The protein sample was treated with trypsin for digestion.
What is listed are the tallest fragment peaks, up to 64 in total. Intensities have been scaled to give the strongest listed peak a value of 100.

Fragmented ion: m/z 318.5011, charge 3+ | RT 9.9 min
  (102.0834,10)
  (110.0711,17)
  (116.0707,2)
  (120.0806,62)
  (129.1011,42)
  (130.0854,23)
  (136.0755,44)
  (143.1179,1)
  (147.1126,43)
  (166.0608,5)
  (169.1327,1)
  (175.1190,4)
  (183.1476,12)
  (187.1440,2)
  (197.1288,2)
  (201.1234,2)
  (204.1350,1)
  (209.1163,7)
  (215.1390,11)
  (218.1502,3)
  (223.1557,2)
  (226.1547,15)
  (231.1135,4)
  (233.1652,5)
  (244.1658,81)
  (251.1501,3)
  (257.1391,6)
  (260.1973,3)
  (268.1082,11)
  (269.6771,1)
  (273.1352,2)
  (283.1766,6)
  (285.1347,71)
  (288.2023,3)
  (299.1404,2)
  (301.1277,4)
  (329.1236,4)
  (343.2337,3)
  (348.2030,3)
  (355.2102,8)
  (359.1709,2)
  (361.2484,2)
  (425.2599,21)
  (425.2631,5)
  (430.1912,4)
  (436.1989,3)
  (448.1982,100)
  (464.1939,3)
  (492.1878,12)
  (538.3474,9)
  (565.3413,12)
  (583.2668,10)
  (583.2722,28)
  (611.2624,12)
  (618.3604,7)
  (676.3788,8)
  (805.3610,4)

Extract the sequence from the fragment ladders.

In neutral form, the 3+ precursor at m/z 318.5011 has a mass of 952.481 Da.

Beginning at water plus a proton (19.018), read the y ions from the C-terminus:
y1 147.1126: +128.0948 = K
y2 244.1658: +97.0532 = P
y3 343.2337: +99.0679 = V
Interval from the last y ion to the full peptide (MH+): 610.26 = a gap that this step does not resolve

With a proton (1.007) as the starting point, the b ladder from the N-terminus reads:
b2 285.1347: +284.1274 = a gap (could be F + H, in either order)
b3 448.1982: +163.0635 = Y
b4 611.2624: +163.0642 = Y
Whole peptide (MH+, less water) minus the last b ion: 324.22 = a gap that this step does not resolve

Result: [284.1274 Da]YYVPK, incomplete where a mass is shown.

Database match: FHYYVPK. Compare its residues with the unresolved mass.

FH weighs 284.127, for the gap of 284.1274.
The peptide's calculated mass is 952.481 Da.

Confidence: confident
Peak assignments: y1 = 147.1126; y2 = 244.1658; y3 = 343.2337; b2 = 285.1347; b3 = 448.1982; b4 = 611.2624; y1-H2O = 129.1011; y1-NH3 = 130.0854; y2-H2O = 226.1547; b3-H2O = 430.1912; a2 = 257.1391; a4 = 583.2668; int VP-CO = 169.1327; int VP = 197.1288; int HY-CO = 273.1352; int HY = 301.1277; int HYY = 464.1939; imm. H = 110.0711; imm. F = 120.0806; imm. Y = 136.0755